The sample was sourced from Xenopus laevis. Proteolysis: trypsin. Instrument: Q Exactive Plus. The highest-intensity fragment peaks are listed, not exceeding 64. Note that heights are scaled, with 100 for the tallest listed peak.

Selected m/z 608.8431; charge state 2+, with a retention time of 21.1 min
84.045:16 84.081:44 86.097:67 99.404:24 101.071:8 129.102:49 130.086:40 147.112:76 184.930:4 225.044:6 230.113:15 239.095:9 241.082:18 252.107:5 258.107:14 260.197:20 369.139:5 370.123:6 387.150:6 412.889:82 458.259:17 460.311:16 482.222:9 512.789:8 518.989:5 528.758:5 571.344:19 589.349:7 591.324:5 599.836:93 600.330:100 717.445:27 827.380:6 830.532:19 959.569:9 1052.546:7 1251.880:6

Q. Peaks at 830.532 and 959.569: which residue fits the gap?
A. The observed gap, 129.037, agrees with the residue mass of glutamate (E), 129.043.

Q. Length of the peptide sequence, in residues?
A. 10 residues.

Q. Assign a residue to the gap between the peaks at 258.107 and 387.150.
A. The separation is 129.043, consistent with glutamate (E) at residue mass 129.043.

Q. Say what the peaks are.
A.
| m/z | ion |
|---|---|
| 84.05 | immonium E-H2O |
| 84.08 | immonium K-NH3 |
| 86.10 | immonium L/I |
| 101.07 | a1 |
| 129.10 | y1-H2O |
| 130.09 | y1-NH3 |
| 147.11 | y1 |
| 230.11 | a2 |
| 241.08 | b2-NH3 |
| 258.11 | b2 |
| 260.20 | y2 |
| 369.14 | b3-H2O |
| 370.12 | b3-NH3 |
| 387.15 | b3 |
| 458.26 | int. IKES |
| 460.31 | y4 |
| 482.22 | b4-H2O |
| 571.34 | y5-H2O |
| 589.35 | y5 |
| 599.84 | prec-H2O^2 |
| 600.33 | prec-NH3^2 |
| 717.45 | y6 |
| 827.38 | b7-NH3 |
| 830.53 | y7 |
| 959.57 | y8 |

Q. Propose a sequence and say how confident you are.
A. QEEIKESLIK
Confidence: near certain
Close rivals: nothing close

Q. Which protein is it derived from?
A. E1 ubiquitin-activating enzyme (uba1.L, Q6P285), residues 375 to 384; number of other genes with the same peptide: 4.

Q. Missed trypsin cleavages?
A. 1; cleavage was missed after K5.

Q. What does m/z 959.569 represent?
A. m/z 959.569 is identified as y8, representing the last 8 residues (EIKESLIK), charge 1+.